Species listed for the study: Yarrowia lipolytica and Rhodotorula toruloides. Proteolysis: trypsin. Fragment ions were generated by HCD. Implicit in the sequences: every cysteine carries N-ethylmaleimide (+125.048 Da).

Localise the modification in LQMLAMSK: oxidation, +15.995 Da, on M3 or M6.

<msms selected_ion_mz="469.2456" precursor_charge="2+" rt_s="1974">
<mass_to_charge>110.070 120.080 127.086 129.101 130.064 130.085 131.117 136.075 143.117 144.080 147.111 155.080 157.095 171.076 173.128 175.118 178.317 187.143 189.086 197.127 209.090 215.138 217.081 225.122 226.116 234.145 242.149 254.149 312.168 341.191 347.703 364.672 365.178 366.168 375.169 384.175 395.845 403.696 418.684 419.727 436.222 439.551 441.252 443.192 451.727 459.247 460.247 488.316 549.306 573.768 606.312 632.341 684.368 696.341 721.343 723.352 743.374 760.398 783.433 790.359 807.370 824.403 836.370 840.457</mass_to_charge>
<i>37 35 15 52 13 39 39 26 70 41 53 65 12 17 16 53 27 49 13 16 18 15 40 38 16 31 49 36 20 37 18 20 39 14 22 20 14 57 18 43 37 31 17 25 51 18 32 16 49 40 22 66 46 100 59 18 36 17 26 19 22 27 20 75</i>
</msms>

Localization to M3 is in line with y_4 at 436.222 and y_5 at 549.306; localization to M6 is not. The site is M3: LQM(+15.99)LAMSK.

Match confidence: very strong, 99%
Peak labels:
| m/z | ion |
|---|---|
| 696.341 | y_6 |
| 632.341 | y_6-CH4SO |
| 403.696 | y_7-H2O^2 |
| 147.111 | y_1 |
| 129.101 | y_1-H2O |
| 242.149 | b_2 |
| 549.306 | y_5 |
| 130.085 | y_1-NH3 |
| 225.122 | b_2-NH3 |
| 436.222 | y_4 |
| 234.145 | y_2 |
| 824.403 | y_7 |
| 807.370 | y_7-NH3 |
| 760.398 | y_7-CH4SO |